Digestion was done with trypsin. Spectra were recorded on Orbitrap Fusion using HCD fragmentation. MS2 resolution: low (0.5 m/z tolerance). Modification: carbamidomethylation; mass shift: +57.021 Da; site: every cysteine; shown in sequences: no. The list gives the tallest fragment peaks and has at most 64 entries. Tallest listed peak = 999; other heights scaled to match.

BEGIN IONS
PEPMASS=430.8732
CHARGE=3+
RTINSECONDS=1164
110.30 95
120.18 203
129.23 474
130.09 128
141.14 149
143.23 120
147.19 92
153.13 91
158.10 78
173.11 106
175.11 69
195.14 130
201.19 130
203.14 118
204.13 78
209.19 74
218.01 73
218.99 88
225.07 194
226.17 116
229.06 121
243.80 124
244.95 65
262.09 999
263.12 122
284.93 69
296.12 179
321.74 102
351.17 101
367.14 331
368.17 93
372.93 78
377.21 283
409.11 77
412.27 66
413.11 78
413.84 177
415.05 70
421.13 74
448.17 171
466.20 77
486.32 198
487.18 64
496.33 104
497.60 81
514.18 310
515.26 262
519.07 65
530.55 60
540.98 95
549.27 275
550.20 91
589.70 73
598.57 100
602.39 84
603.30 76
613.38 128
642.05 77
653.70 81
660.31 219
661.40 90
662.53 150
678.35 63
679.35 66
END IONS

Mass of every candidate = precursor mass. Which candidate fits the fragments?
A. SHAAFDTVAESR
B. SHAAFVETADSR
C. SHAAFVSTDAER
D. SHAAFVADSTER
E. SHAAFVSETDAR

SHAAFVETADSR, choice B. Matching b and y ions: 10 for A, 13 for B, 9 for C, 9 for D and 11 for E.

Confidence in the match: almost certain
Fragment annotation:
120.18 imm F
158.10 y(1)-17
175.11 y(1)
225.07 b(2)
262.09 y(2)
296.12 b(3)
367.14 b(4)
368.17 b(4) 13C
377.21 y(3)
448.17 y(4)
514.18 b(5)
549.27 y(5)
550.20 y(5) 13C
602.39 y(11)^2
613.38 b(6)
678.35 y(6)